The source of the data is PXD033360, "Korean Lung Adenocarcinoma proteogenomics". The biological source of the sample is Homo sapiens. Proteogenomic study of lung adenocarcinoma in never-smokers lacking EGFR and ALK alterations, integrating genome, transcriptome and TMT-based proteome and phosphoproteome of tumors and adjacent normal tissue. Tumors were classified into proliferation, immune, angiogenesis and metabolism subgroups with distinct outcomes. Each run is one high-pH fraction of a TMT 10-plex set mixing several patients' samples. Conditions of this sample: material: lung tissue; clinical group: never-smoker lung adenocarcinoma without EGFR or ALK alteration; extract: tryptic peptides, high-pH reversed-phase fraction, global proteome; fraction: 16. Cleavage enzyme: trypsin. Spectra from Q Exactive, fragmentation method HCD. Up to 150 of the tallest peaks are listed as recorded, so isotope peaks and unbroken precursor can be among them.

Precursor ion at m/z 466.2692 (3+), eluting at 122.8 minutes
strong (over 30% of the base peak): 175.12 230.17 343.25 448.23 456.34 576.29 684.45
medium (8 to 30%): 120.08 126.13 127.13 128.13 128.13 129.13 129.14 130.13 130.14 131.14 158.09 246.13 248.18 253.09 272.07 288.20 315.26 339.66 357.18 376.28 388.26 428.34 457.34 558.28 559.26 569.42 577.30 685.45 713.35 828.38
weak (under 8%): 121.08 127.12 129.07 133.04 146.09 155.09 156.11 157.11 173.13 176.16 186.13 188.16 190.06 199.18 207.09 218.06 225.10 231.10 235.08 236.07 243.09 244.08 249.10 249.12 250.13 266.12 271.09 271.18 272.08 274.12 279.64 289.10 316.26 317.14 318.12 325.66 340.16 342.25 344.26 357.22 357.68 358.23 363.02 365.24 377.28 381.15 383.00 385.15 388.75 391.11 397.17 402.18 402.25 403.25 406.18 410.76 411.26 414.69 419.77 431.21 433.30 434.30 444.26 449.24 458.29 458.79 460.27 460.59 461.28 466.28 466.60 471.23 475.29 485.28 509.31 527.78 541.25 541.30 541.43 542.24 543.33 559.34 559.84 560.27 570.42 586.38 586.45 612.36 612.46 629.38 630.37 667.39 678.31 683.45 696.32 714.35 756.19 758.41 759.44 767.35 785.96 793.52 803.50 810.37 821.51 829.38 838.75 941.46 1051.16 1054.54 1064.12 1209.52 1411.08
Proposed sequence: (tmt)-LLLDHQC(cam)LR
Probability: 99%
Modifications: a TMT 6/10/11-plex tag on the N-terminus and carbamidomethylation on C7
Chemical formula: C58[13C]4H106N17[15N]O16S
Theoretical neutral mass: 1395.7859 Da
Error: -0.1 ppm
Backbone bonds with an ion: 8 of 8
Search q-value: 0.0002
Protein match: Homocysteine-responsive endoplasmic reticulum-resident ubiquitin-like domain member 1 protein (HERPUD1, Q15011)
Protein positions: 62-70
Protein's organism: Homo sapiens
Observed mass: 1395.786 Da
What each peak is:
ion	m/z
y1	175.12
y2	288.20
y3	448.23
y4	576.29
y5	713.35
y5(2+)	357.18
y6	828.38
y6(2+)	414.69
y7	941.46
y7(2+)	471.23
y8	1054.54
y8(2+)	527.78
b1	343.25
b2	456.34
b3	569.42
b4	684.45
b5	821.51
b5(2+)	411.26
b6(2+)	475.29
y1-H2O	157.11
y1-NH3	158.09
y2-NH3	271.18
y3-NH3	431.21
y4-H2O	558.28
y4-NH3	559.26
y5-NH3	696.32
y6-H2O	810.37
y6-NH3(2+)	406.18
b5-H2O	803.50
b5-H2O(2+)	402.25
a1	315.26
a2	428.34
a3	541.43
prec-H2O(3+)	460.27
prec-NH3(3+)	460.59
internal DH-CO	225.10
internal C(cam)L-CO	246.13
internal DH	253.09
internal HQ	266.12
internal C(cam)L	274.12
internal QC(cam)	289.10
internal DHQ	381.15
internal QC(cam)L	402.18
imm C(cam)	133.04
cleaved tag	230.17
reporter	126.13
reporter	127.12
reporter	127.13
reporter	128.13
reporter	128.13
reporter	129.13
reporter	129.14
reporter	130.13
reporter	130.14
reporter	131.14
a1+i	316.26
b1+i	344.26
y5(2+)+i	357.68
y3+i	449.24
b2+i	457.34
y4-NH3+i	560.27
b3+i	570.42
y4+i	577.30
b4+i	685.45
y5+i	714.35
y6+i	829.38